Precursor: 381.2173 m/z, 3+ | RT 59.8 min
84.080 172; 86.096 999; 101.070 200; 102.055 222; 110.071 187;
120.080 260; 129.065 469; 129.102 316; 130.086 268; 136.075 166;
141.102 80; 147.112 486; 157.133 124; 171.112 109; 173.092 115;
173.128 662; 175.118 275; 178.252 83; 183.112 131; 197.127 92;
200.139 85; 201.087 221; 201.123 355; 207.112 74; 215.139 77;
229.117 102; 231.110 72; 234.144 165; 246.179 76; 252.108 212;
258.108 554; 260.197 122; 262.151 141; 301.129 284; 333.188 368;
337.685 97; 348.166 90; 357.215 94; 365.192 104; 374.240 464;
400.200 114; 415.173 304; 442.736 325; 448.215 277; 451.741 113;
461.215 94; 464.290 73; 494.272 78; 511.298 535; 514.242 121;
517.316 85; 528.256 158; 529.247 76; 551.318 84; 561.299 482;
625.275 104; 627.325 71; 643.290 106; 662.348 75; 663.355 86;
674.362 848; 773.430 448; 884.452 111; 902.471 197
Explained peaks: 84.080 = imm K-NH3; 86.096 = imm L/I; 110.071 = imm H; 120.080 = imm F; 129.102 = y1-H2O; 130.086 = y1-NH3; 147.112 = y1; 197.127 = y3++; 231.110 = b4-NH3++; 246.179 = y2; 461.215 = b4-NH3; 464.290 = y4; 551.318 = y5
Call: KPHDISAFVK (confidence 0.99)
Elemental formula: C53H84N14O14 | Precursor mass error: +0.8 ppm | Matched intensity: 22% | Bonds covered: 5 of 9 | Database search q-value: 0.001 | Measured neutral mass: 1140.630 Da

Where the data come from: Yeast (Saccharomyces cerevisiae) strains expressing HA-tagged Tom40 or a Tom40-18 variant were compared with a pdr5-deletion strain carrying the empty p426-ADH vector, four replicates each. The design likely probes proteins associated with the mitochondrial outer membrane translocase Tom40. Conditions of this sample: organism: Saccharomyces cerevisiae. Proteolytic enzyme: trypsin. Which fragmentation method? HCD.